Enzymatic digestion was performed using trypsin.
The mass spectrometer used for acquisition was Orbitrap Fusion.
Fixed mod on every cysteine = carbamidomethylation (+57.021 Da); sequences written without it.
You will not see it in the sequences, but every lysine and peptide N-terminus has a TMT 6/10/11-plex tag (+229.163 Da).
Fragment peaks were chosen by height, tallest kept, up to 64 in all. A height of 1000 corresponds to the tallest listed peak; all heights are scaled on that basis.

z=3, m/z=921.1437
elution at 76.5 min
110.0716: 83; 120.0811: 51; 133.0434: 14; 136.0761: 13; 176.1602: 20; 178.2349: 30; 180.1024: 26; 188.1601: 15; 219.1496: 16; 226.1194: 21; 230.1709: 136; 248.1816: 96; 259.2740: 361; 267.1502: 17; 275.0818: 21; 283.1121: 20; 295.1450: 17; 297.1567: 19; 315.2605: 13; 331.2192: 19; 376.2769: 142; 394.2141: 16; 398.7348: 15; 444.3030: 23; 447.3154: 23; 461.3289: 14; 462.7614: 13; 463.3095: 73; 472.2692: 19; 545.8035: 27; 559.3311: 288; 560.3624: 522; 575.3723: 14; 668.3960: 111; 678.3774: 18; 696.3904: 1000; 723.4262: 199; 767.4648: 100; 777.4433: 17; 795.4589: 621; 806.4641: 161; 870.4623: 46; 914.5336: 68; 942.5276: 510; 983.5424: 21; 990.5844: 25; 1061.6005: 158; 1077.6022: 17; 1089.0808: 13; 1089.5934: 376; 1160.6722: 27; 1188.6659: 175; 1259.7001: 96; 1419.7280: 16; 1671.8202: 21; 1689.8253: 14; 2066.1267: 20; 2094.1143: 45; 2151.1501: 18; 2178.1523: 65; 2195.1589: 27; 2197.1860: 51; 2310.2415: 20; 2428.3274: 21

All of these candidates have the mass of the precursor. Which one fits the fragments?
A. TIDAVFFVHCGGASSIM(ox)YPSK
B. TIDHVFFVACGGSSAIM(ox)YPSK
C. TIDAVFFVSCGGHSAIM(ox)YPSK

Answer: B (TIDHVFFVACGGSSAIM(ox)YPSK). Matched ions (b and y): 11 for A, 16 for B and 9 for C.

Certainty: almost certain
Explained peaks: H immonium (110.0716) | F immonium (120.0811) | C(cam) immonium (133.0434) | Y immonium (136.0761) | tag ion (230.1709) | int. FF-CO (267.1502) | int. CGG (275.0818) | int. FF (295.1450) | b1 (331.2192) | y1 (376.2769) | int. VFF (394.2141) | b2 (444.3030) | b6-H2O 2+ (462.7614) | y2 (463.3095) | b3 (559.3311) | y3 (560.3624) | a4 (668.3960) | b4-H2O (678.3774) | b4 (696.3904) | y4 (723.4262) | a5 (767.4648) | b5-H2O (777.4433) | b5 (795.4589) | y5-CH4SO (806.4641) | y5 (870.4623) | a6 (914.5336) | b6 (942.5276) | y6 (983.5424) | y7-CH4SO (990.5844) | a7 (1061.6005) | b7 (1089.5934) | a8 (1160.6722) | b8 (1188.6659) | b9 (1259.7001) | b10 (1419.7280) | b14-H2O (1689.8253)